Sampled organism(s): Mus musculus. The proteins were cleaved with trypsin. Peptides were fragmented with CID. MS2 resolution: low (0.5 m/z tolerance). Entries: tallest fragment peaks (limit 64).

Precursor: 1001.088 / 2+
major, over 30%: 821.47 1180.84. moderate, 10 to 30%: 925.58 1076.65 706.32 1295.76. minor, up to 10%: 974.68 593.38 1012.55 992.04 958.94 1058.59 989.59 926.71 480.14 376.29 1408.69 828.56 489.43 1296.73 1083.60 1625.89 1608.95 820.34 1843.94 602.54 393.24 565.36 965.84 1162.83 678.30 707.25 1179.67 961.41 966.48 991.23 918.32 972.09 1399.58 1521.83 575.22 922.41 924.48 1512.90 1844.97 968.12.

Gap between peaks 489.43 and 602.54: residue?
The spacing of 113.11 matches leucine or isoleucine (L/I), whose residue mass is 113.08.

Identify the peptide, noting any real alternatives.
* [TMT6plex]-YSLIDPASPPELLK[TMT6plex]: 99%

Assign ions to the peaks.
821.47: b5
1180.84: y9
925.58: y6
1076.65: b8
706.32: b4
1295.76: y10
593.38: b3
1012.55: y7
992.04: precursor-H2O^2+
1058.59: b8-H2O
989.59: b7
926.71: y6 isotope
480.14: b2
376.29: y1
1408.69: y11
828.56: y5
489.43: y2
1296.73: y10 isotope
1083.60: y8
1625.89: b13
1608.95: y13
602.54: y3
393.24: b1
565.36: a3
707.25: b4 isotope
1512.90: b12

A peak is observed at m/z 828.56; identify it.
The signal at m/z 828.56 is annotated y5: the last 5 residues (PELLK), charge 1+.